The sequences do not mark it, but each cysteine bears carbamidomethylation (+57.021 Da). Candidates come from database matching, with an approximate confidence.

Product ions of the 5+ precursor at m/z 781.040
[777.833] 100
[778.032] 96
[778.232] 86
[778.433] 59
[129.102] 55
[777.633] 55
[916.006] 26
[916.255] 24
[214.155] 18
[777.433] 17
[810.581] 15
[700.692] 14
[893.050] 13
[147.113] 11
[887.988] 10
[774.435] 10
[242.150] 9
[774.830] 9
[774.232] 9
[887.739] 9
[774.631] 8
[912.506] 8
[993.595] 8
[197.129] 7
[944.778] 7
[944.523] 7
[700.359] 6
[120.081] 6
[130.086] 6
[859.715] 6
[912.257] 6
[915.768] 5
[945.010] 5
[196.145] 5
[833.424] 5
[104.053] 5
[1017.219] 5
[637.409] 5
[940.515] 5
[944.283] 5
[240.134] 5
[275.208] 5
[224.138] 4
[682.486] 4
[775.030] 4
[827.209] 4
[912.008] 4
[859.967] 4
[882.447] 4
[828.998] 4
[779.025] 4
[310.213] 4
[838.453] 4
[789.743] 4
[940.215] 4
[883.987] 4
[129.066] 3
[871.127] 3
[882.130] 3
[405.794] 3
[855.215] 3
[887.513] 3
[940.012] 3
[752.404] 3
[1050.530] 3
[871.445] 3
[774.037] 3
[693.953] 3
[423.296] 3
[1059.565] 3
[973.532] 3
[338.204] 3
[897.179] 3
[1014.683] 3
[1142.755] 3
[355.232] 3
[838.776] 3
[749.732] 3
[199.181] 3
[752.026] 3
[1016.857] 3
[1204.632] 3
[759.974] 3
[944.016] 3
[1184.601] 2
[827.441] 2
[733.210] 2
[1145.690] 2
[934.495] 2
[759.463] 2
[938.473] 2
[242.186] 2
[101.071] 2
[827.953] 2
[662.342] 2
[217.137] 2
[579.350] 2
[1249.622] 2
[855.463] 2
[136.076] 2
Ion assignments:
147.113,y1 +K
275.208,y2 +K
810.581,y7
405.794,y7(2+)
1142.755,y10 +GFK
637.409,y11(2+) +M
693.953,y12(2+) +L
759.463,y13(2+) +M
893.050,y16(2+) +PGL
973.532,y25(3+)
1059.565,y27(3+) +EE
242.150,b2 +QI
355.232,b3 +I
944.016,b15(2+)
129.102,y1-18
130.086,y1-17
224.138,b2-18
338.204,b3-17
579.350,b5-18
1050.530,b17-17(2+)
1249.622,b21-17(2+)
101.071,a1
214.155,a2
777.433,precursor-18(5+)
777.633,precursor-17(5+)
310.213,int(PLV)
423.296,int(PLVL)
104.053,imm. M
120.081,imm. F
777.833,precursor-17(5+) isotope
778.032,precursor-17(5+) 2nd isotope
778.232,precursor-17(5+) 3rd isotope
Sequences that fit:
* QIILEKEETEELKRFDDPGLMLMGFKPLVLLKK [highly likely, 90%]
Modifications: none | Monoisotopic mass: 3900.1508 Da | Cleavages seen: 13 of 32 | Protein match: X-ray repair cross-complementing protein 6 (XRCC6, P12956) | Residues: 326-358 | Observed mass: 3900.164 Da | Residues the ladder does not order: Q1-I2, L4-K6, T9-F15, P18-L20, G24-K26, P27-L31

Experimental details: The sample is from Homo sapiens. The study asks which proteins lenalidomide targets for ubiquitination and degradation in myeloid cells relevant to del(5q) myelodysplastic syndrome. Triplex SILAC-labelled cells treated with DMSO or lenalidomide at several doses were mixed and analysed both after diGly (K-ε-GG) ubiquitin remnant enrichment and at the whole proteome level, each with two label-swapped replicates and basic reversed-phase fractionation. Sample details: extract: whole proteome; method: triplex SILAC (light/medium/heavy), basic reversed-phase fractionation, Q Exactive; silac mix: light DMSO, medium lenalidomide 1 uM, heavy lenalidomide 10 uM; fraction: 09. The peptides result from digestion with trypsin. MS2 fragmentation method: HCD.